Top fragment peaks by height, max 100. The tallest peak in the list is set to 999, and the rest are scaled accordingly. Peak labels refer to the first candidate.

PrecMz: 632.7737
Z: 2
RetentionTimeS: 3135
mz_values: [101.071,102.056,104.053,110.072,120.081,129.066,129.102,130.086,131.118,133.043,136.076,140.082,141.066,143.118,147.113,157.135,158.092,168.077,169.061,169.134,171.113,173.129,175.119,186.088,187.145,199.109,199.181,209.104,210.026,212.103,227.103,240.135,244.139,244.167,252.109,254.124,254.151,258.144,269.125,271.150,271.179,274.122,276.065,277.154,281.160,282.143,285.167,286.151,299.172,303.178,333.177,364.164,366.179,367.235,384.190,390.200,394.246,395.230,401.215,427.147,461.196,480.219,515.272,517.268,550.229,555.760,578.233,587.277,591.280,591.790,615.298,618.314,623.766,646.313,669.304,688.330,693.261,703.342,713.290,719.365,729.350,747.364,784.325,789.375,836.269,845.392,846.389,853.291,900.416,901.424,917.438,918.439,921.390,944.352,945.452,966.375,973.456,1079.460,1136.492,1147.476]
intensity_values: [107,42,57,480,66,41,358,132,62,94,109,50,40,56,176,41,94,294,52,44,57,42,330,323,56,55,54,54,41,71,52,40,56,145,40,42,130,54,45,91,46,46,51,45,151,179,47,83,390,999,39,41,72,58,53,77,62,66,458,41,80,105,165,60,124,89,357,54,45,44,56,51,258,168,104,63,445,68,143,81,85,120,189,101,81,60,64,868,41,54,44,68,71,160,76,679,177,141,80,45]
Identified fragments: 101.07 [a1], 133.04 [C(cam) immonium], 143.12 [internal GI-28], 158.09 [a2], 168.08 [b2-18], 169.06 [b2-17], 171.11 [internal GI], 175.12 [y1], 186.09 [b2], 271.18 [a3], 274.12 [internal LC[+57.0215]], 276.07 [internal C[+57.0215]D], 281.16 [b3-18], 282.14 [b3-17], 285.17 [y2-18], 286.15 [y2-17], 299.17 [b3], 303.18 [y2], 394.25 [b4-18], 395.23 [b4-17], 427.15 [y6^2+], 578.23 [y4], 623.77 [prec-18^2+], 669.30 [b6-18], 693.26 [y5], 836.27 [y6-17], 853.29 [y6], 944.35 [b8-18], 966.38 [y7], 1079.46 [y8], 1136.49 [y9]
First choice: QGILC[+57.0215]DC[+57.0215]DQR - secure
Calculated monoisotopic mass: 1263.5336 Da
Precursor mass error: -0.6 ppm
Order not fixed by the main ion series: C7-D8

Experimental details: organism=Dreissena rostriformis bugensis. The sample: material: digestive gland. The digestion used trypsin. The peptides were measured on Q Exactive HF-X.